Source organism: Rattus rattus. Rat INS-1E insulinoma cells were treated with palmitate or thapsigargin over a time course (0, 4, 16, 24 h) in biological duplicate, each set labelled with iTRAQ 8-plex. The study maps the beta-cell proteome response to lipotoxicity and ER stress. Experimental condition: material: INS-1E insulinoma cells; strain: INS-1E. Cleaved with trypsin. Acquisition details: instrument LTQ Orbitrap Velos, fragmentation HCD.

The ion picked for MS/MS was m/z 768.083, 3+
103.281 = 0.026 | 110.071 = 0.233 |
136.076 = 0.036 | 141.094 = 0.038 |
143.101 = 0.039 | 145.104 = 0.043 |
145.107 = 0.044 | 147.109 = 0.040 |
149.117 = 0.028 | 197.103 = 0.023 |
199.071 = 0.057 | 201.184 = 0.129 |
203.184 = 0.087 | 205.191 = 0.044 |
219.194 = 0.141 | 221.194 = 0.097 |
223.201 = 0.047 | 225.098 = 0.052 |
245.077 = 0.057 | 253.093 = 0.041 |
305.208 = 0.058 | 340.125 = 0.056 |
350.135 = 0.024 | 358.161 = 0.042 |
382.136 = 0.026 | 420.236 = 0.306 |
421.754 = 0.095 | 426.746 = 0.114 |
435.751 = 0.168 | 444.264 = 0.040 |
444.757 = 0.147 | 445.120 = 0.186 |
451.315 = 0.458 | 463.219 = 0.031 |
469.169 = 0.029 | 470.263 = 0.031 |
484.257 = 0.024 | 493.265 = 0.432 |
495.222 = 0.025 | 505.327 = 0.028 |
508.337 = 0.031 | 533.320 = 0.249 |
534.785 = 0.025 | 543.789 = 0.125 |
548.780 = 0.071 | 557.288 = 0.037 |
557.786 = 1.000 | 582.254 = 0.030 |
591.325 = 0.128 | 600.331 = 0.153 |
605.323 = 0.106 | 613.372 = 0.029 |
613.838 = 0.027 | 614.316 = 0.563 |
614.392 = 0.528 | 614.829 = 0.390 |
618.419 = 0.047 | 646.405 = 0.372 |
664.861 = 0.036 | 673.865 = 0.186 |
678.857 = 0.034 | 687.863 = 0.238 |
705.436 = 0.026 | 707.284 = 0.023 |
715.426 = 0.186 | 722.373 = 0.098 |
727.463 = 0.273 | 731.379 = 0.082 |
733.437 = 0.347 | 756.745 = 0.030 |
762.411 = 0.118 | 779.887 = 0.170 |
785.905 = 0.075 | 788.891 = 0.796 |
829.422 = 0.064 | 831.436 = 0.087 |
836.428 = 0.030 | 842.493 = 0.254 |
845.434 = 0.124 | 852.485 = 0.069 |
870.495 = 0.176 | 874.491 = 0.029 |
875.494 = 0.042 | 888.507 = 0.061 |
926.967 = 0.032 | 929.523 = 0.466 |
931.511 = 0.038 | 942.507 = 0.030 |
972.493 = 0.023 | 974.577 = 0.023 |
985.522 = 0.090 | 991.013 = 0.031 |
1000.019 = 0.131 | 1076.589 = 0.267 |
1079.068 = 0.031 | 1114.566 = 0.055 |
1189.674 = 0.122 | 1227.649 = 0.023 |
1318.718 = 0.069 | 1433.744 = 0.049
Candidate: (+304.21)-DLISHDELFSNIYK(+304.21) [0.90]
Modifications: an iTRAQ 8-plex tag on the N-terminus and an iTRAQ 8-plex tag on K14 | Chemical formula: C91[13C]14H164N24[15N]2O31 | Matched intensity: 50% | Order not shown by the fragments: I12-Y13
Peak annotations: 110.071 is Imm-H, 136.076 is Imm-Y, 197.103 is internal SH-CO, 225.098 is internal SH, 245.077 is internal DE, 253.093 is internal HD, 305.208 is intact tag, 340.125 is internal SHD, 358.161 is internal DEL, 382.136 is internal HDE, 420.236 is b1, 426.746 is b5-H2O(2+), 435.751 is b5(2+), 451.315 is y1, 469.169 is internal SHDE, 484.257 is b6-H2O(2+), 493.265 is b6(2+), 495.222 is internal HDEL, 505.327 is a2, 533.320 is b2, 548.780 is b7-H2O(2+), 557.786 is b7(2+), 605.323 is b8-H2O(2+), 646.405 is b3, 678.857 is b9-H2O(2+), 687.863 is b9(2+), 705.436 is a4, 715.426 is b4-H2O, 722.373 is b10-H2O(2+), 727.463 is y3, 731.379 is b10(2+), 733.437 is b4, 762.411 is prec-NH3(3+), 779.887 is b11-NH3(2+), 836.428 is b12-NH3(2+), 842.493 is a5, 852.485 is b5-H2O, 870.495 is b5, 985.522 is b6, 1114.566 is b7, 1227.649 is b8